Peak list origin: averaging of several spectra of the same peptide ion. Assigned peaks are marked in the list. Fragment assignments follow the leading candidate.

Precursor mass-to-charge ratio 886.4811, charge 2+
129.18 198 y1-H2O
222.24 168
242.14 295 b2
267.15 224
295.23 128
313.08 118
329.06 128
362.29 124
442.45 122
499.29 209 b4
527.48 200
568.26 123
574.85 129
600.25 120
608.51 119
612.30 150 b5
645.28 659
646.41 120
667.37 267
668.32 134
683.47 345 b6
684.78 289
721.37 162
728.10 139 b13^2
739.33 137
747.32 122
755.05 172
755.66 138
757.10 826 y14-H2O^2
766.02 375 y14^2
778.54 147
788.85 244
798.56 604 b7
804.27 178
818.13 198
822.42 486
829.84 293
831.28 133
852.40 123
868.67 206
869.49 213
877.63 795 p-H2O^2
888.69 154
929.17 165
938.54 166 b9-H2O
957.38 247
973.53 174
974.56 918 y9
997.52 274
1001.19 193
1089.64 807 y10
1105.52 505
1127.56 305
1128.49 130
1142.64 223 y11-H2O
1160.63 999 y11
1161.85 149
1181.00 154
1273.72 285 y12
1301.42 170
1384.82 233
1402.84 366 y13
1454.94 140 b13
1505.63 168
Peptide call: LKQELAN[Deamidated]GTLKQENGK
Match probability: 99%
Matched intensity: 46%
Bonds covered: 7 of 15
Protein's organism: Escherichia coli
Order not fixed by the main ion series: L1-K2, G8-E13, N14-K16

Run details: The sample was obtained from Escherichia coli. Fragmentation | HCD. The fragment scans are low resolution (about ±0.5 m/z).